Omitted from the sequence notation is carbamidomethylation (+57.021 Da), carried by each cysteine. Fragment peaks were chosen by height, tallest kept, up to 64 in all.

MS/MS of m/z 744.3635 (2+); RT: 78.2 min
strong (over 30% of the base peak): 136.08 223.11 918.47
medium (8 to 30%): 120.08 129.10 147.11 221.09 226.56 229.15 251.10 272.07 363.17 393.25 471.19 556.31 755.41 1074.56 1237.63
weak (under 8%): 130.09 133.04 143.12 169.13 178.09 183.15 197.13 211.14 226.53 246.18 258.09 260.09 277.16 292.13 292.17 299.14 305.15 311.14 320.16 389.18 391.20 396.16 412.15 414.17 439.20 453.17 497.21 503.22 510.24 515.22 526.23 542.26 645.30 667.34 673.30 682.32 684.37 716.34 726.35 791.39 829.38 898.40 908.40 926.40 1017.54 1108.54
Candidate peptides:
1. SYYGVYAQYFVK: almost certain
Monoisotopic mass: 1486.7133 Da; Share of listed intensity explained: 73%; Source protein: O-glycosyl hydrolase (Ferpe_0453, H9UAQ0); Location: 218-229; Protein's organism: Fervidobacterium pennivorans
Assigned peaks: 120.08 (imm F), 129.10 (y1-H2O), 130.09 (y1-NH3), 136.08 (imm Y), 147.11 (y1), 221.09 (internal-YG), 223.11 (a2), 229.15 (y2-NH3), 246.18 (y2), 251.10 (b2), 292.13 (internal-QY), 311.14 (internal-YF), 320.16 (internal-YGV), 363.17 (internal-YAQ), 391.20 (internal-GVYA), 393.25 (y3), 396.16 (b3-H2O), 439.20 (internal-QYF), 471.19 (b4), 510.24 (internal-AQYF), 526.23 (internal-YAQY), 556.31 (y4), 667.34 (y5-NH3), 684.37 (y5), 755.41 (y6), 918.47 (y7), 1017.54 (y8), 1074.56 (y9), 1237.63 (y10)

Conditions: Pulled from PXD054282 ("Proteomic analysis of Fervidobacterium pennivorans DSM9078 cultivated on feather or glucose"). Taxon: Fervidobacterium pennivorans DSM 9078. Sample details: strain: DSM 9078; genome: CP003260. Digested with trypsin. The experiment used Orbitrap Exploris 480 as its mass spectrometer.